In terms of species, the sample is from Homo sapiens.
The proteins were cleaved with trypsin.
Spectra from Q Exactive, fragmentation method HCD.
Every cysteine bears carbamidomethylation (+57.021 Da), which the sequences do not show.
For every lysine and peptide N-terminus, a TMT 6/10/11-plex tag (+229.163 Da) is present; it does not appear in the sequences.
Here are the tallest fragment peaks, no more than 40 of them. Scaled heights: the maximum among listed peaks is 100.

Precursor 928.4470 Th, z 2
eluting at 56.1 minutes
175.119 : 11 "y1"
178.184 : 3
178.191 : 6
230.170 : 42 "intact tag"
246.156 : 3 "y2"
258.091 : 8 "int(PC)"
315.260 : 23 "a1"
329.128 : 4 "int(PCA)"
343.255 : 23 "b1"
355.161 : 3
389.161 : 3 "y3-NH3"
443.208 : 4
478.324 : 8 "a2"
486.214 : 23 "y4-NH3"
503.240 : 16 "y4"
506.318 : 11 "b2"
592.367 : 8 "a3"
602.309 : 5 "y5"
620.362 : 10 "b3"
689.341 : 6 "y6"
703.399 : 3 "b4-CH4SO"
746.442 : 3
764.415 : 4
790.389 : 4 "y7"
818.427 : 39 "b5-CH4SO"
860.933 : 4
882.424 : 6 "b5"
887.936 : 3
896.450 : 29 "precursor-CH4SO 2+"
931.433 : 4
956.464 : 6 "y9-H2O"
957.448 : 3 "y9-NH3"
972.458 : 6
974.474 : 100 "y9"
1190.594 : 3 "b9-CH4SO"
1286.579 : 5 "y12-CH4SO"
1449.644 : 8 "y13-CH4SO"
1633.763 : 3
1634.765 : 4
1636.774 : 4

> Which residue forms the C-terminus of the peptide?
R, arginine.

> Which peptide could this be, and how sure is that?
IYNM(+15.99)DPSTSVPCAR
ID confidence: almost certain, 99%
Close rivals: none

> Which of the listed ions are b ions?
b1, b2, b3 and b5.

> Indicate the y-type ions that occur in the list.
y1, y2, y4, y5, y6, y7 and y9.

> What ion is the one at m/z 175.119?
What appears at m/z 175.119 is y1, namely the last residue (R), charge 1+.